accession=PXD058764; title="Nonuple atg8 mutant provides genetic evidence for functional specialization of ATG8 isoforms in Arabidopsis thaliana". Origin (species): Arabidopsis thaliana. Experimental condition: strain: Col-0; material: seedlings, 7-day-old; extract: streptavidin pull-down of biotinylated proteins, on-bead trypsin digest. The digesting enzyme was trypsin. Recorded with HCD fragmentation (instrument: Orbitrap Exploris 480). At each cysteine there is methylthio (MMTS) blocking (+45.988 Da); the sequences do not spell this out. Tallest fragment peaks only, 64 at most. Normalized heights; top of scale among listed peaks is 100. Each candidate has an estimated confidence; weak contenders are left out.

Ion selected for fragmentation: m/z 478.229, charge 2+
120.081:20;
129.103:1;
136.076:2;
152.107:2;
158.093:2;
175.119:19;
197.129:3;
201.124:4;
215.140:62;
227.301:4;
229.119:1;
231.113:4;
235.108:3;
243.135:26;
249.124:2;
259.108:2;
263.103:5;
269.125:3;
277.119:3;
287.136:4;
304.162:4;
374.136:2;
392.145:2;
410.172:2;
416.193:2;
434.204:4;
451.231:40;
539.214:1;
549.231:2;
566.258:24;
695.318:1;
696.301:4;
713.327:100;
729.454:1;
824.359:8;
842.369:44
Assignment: LEFDFER (0.99)
Modifications: none
Molecular formula: C44H62N10O14
Calculated monoisotopic mass: 954.4447 Da
Matched intensity: 94%
Backbone bonds with an ion: 6 of 6
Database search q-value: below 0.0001
Observed mass: 954.443 Da
Peak annotations: y1 175.119 | y2 304.162 | y3 451.231 | y4 566.258 | y5 713.327 | y6 842.369 | b2 243.135 | y1-17 158.093 | y2-17 287.136 | y3-17 434.204 | y4-17 549.231 | y5-18 695.318 | y5-17 696.301 | y6-18 824.359 | a2 215.140 | internal FD-28 235.108 | internal EF-28 249.124 | internal EF-18 259.108 | internal FD 263.103 | internal EF 277.119 | internal EFD-18 374.136 | internal EFD 392.145 | internal FDF 410.172 | internal EFDF 539.214 | F immonium 120.081